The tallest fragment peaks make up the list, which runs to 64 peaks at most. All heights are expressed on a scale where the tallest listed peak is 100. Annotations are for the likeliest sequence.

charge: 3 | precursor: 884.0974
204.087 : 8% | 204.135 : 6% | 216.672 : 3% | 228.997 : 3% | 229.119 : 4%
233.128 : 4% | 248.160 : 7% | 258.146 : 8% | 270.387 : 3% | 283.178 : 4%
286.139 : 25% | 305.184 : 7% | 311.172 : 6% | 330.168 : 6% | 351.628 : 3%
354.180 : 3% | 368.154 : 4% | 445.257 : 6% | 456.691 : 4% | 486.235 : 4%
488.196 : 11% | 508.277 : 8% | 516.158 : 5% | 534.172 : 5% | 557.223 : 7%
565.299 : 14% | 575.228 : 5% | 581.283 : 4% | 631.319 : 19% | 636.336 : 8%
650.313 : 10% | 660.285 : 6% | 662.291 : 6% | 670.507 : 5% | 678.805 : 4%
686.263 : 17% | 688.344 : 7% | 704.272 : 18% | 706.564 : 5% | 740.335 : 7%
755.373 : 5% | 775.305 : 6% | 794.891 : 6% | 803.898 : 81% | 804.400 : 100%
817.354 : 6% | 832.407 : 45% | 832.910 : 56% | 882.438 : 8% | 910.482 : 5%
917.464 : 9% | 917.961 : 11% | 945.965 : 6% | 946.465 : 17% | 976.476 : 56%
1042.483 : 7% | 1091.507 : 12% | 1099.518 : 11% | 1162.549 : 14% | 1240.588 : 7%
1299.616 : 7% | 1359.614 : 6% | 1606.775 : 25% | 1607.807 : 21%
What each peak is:
y2 248.16
y4 508.28
y5 565.30
y6 636.34
y10 976.48
y11 1091.51
y12 1162.55
y13 1299.62
y13(2+) 650.31
y15(2+) 755.37
y16 1606.78
y16(2+) 803.90
y19(2+) 917.46
y25(2+) 1240.59
b2 286.14
b4 488.20
b5 575.23
b6 704.27
b7 817.35
y8-18 804.40
y16-18(2+) 794.89
b5-18 557.22
b6-18 686.26
a2 258.15
int SEI 330.17
int PPLH 445.26
int PPLHAD 631.32
y19(2+) 13C 917.96
Assignment: [Carbamidomethyl]-LDSDSEIAGVPPLHADGPGEAGPYTK (prob. 75%); LD[Carbamidomethyl]SDSEIAGVPPLHADGPGEAGPYTK (prob. 5%)

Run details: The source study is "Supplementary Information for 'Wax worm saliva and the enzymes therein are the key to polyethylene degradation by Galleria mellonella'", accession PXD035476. The sample is from Galleria mellonella. Experimental condition: material: saliva; time: larva; medium: beeswax. Digestion of the proteins employed trypsin. Acquired on Q Exactive HF.